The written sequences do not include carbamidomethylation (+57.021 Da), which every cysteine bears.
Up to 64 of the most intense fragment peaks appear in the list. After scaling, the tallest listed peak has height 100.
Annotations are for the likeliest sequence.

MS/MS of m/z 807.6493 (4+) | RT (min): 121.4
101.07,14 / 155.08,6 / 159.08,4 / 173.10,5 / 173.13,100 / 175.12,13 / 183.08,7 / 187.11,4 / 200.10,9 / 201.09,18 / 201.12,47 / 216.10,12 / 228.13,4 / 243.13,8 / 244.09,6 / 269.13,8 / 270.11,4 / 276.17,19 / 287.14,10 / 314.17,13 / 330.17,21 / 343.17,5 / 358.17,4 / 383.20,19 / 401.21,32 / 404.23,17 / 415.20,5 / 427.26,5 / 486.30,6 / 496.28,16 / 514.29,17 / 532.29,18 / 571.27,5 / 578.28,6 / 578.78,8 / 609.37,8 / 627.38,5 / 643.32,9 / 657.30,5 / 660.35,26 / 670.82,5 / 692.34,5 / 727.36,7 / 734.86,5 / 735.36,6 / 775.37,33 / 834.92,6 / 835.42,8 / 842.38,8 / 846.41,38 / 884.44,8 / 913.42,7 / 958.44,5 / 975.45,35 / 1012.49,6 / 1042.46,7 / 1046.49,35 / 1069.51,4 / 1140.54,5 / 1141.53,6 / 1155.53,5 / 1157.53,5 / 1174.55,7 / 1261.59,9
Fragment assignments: 175.12 (y1 +R), 276.17 (y2 +T), 404.23 (y3 +Q), 532.29 (y4 +Q), 660.35 (y5 +Q), 775.37 (y6 +D), 846.41 (y7 +A), 975.45 (y8 +E), 1046.49 (y9 +A), 1174.55 (y10 +Q), 1261.59 (y11 +S), 201.12 (b2 +SI), 330.17 (b3 +E), 401.21 (b4 +A), 514.29 (b5 +L), 627.38 (b6 +L), 834.92 (b16(2+)), 643.32 (y5-NH3), 415.20 (y7-NH3(2+)), 1157.53 (y10-NH3), 578.78 (y10-H2O(2+)), 383.20 (b4-H2O), 496.28 (b5-H2O), 609.37 (b6-H2O), 173.13 (a2), 486.30 (a5), 159.08 (int(AS)), 183.08 (int(EA-H2O)), 200.10 (int(QA)), 201.09 (int(EA)), 216.10 (int(SQ)), 228.13 (int(VQ)), 243.13 (int(IE)), 244.09 (int(QD)), 269.13 (int(QAS-H2O)), 287.14 (int(QAS)), 314.17 (int(IEA)), 343.17 (int(QDV)), 358.17 (int(QQT)), 427.26 (int(IEAL)), 101.07 (imm. Q), 835.42 (b16(2+)+i)
Assignment: SIEALLEAGQARDAQDVQASQAEADQQQTR [secure, 99%]
Share of listed intensity explained: 85%
Bonds covered: 17 of 29
Residues the ladder does not order: S1-I2, E7-D16, V17-A19

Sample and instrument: This sample is of Homo sapiens origin. Recorded for this sample: method: Q Exactive, LC-MS/MS. The enzyme used for digestion was trypsin. The fragments were produced by HCD.